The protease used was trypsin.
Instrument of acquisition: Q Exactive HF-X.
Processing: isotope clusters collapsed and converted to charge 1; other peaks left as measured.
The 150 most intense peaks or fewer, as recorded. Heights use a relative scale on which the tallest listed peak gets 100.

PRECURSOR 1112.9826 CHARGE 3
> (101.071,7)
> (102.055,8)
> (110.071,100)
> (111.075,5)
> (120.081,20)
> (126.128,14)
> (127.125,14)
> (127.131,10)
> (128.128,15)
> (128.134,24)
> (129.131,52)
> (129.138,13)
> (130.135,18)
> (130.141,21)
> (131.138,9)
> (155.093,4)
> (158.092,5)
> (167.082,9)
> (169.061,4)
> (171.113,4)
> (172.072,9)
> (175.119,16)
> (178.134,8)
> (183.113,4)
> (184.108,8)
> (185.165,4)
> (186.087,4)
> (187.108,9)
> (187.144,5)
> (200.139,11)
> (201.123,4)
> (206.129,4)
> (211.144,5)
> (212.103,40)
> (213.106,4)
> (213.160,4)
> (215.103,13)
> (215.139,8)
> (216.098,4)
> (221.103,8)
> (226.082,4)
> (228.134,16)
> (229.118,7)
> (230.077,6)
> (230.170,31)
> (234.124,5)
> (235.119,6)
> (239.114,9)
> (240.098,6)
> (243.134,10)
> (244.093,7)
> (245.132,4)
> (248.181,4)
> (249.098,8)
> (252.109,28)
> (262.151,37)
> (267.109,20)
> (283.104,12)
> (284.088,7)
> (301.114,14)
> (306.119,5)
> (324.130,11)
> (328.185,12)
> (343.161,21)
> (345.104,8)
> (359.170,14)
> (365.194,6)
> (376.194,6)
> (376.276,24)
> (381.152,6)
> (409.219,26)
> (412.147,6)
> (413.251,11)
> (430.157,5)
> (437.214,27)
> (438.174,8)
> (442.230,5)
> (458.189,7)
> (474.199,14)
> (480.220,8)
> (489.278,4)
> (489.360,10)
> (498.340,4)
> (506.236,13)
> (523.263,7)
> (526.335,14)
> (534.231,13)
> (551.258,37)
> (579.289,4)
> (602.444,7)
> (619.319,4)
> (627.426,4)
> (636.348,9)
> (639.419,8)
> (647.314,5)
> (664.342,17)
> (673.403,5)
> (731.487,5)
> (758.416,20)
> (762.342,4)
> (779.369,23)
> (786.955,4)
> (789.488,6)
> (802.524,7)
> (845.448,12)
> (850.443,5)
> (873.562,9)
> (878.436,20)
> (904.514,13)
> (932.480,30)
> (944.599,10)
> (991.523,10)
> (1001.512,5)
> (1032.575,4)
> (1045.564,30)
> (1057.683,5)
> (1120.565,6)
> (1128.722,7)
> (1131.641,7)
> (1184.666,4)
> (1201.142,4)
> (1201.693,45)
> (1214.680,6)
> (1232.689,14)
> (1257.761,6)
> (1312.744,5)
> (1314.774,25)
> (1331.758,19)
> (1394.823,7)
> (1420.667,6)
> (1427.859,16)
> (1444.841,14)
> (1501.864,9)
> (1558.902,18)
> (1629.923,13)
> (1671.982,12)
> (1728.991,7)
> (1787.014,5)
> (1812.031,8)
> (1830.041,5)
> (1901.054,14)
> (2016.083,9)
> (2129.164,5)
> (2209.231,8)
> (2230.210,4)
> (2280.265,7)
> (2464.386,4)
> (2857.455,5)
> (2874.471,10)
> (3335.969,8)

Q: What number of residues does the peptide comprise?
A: 26 residues in total.

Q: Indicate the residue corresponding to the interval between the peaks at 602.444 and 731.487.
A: A gap of 129.043 fits glutamate (E), residue mass 129.043.

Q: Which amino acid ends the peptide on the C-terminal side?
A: Lysine, K.

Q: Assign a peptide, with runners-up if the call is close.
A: (+229.16)-SK(+229.16)DDQVTVIGAGVTLHEALAAAELLK(+229.16)
ID confidence: 99%

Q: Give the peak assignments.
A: 376.276 -> y1 +K(+229.16), 489.360 -> y2 +L, 602.444 -> y3 +L, 731.487 -> y4 +E, 802.524 -> y5 +A, 873.562 -> y6 +A, 944.599 -> y7 +A, 1057.683 -> y8 +L, 1128.722 -> y9 +A, 1257.761 -> y10 +E, 1394.823 -> y11 +H, 789.488 -> b3 +(+229.16)-SK(+229.16)D, 904.514 -> b4 +D, 1032.575 -> b5 +Q, 1131.641 -> b6 +V, 1232.689 -> b7 +T, 1331.758 -> b8 +V, 1444.841 -> b9 +I, 1501.864 -> b10 +G, 786.955 -> b11²⁺ +A, 1629.923 -> b12 +G, 1728.991 -> b13 +V, 1830.041 -> b14 +T, 2209.231 -> b17 +LHE, 2280.265 -> b18 +A, 2464.386 -> b20 +LA, 1214.680 -> b7-H2O, 1812.031 -> b14-H2O, 186.087 -> GAG internal, 228.134 -> AGV internal, 343.161 -> DQV internal, 458.189 -> DDQV internal, 101.071 -> immonium Q, 102.055 -> immonium E, 110.071 -> immonium H, 230.170 -> whole tag, 126.128 -> tag reporter, 127.125 -> tag reporter, 127.131 -> tag reporter, 128.128 -> tag reporter, 128.134 -> tag reporter, 129.131 -> tag reporter, 129.138 -> tag reporter, 130.135 -> tag reporter, 130.141 -> tag reporter, 131.138 -> tag reporter, 111.075 -> immonium H+i

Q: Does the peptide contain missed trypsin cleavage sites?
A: 1 found, after K2.

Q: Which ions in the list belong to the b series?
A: b3, b4, b5, b6, b7, b8, b9, b10, b11, b12, b13, b14, b17, b18 and b20.

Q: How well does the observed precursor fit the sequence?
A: That is an error of -0.4 ppm, since the calculated m/z is 1112.9830.